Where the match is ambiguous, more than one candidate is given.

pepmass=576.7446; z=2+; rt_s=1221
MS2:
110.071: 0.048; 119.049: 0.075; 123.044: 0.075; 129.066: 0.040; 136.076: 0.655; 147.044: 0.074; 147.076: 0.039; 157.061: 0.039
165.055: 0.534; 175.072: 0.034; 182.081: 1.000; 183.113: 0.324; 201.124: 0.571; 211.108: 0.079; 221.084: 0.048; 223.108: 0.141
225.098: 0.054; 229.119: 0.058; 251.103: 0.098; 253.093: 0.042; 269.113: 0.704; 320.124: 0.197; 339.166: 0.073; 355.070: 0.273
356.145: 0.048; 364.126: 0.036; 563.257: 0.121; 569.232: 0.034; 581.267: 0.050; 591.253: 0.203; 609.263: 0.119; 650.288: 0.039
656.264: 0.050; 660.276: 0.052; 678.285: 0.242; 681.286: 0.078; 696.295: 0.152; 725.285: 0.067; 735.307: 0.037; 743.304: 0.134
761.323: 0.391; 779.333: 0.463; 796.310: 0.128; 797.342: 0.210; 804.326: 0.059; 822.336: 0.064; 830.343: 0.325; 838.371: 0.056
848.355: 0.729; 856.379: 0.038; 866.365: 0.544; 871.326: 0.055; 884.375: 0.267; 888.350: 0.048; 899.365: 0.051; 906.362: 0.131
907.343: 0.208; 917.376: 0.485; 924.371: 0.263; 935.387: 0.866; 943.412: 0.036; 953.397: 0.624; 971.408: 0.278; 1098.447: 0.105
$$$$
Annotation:
y1 +Y 182.081
y2 +S 269.113
y6 681.286
y7 +D 796.310
y8 +Q 924.371
b2 +EV 229.119
b6 696.295
b8 +ST 884.375
b9 +S 971.408
y2-H2O 251.103
y8-H2O 906.362
y8-NH3 907.343
b2-H2O 211.108
b3-H2O 339.166
b6-H2O 678.285
b8-H2O 866.365
b9-H2O 953.397
a2 201.124
a8 856.379
a9 943.412
int SH 225.098
imm H 110.071
imm Y 136.076
Rank 1: EVQDSHSTSY [very likely]; else EVQDSHTSSY [long shot]
The peaks leave doubt about the order of one residue pair.
Modified residues: none
Elemental formula: C47H69N13O21
Theoretical neutral mass: 1151.4731 Da
Matched intensity: 48%
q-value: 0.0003
Protein's organism: Homo sapiens
Stretches of unproven order: E1-V2, S5-H6, S7-T8

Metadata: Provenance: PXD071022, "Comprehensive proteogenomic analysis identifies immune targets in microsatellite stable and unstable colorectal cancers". The sample material stems from Homo sapiens. Sample conditions: material: primary tumor tissue (large intestine); clinical group: colorectal adenocarcinoma; extract: HLA class I peptides (W6/32 immunoprecipitation). Note that the peptides were measured with no protease digestion. Which instrument? Orbitrap Ascend.